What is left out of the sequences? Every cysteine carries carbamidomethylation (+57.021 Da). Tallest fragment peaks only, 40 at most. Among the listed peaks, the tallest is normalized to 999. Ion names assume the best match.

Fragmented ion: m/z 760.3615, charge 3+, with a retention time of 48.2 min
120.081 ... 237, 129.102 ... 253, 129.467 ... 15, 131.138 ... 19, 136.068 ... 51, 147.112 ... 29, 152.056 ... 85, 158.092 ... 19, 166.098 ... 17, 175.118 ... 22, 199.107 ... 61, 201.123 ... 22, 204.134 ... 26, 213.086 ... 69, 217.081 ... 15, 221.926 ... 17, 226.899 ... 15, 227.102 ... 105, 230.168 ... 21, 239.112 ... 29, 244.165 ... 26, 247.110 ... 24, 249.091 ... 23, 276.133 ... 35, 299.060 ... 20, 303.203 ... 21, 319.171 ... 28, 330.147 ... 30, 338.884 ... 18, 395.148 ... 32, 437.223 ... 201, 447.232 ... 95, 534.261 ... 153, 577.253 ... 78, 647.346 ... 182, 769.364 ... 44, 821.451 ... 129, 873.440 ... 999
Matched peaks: 873.440 is y9, 129.102 is a2, 120.081 is imm. F, 437.223 is y9^2, 647.346 is y7, 534.261 is y6, 821.451 is b9-H3PO4, 227.102 is internal PE, 447.232 is y5, 213.086 is internal DP, 199.107 is internal PE-CO, 276.133 is internal FQ, 319.171 is y3, 175.118 is y1, 201.123 is internal LS, 158.092 is y1-NH3
Peptide call: VGVKPVGS(+79.97)DPDFQPELSGAGSR - 90%
Calculated mass: 2278.0631 Da
Precursor error: -0.2 ppm
Intensity explained: 80%
Bonds covered: 6 of 21
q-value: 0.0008
Source protein: Thioredoxin-like protein 1 (TXNL1, O43396)
Protein positions: 2-23
Protein's organism: Homo sapiens
Order taken from the database: V1-Q13, P14-E15, G18-A19, G20-S21

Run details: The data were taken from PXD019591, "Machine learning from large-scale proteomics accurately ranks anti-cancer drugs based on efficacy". Taxon: Homo sapiens. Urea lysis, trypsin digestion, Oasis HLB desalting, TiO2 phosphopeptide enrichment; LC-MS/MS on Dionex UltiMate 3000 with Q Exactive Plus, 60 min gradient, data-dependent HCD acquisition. Conditions of this sample: material: cancer cell line. The proteins were cleaved with trypsin. Spectrometer: Q Exactive Plus.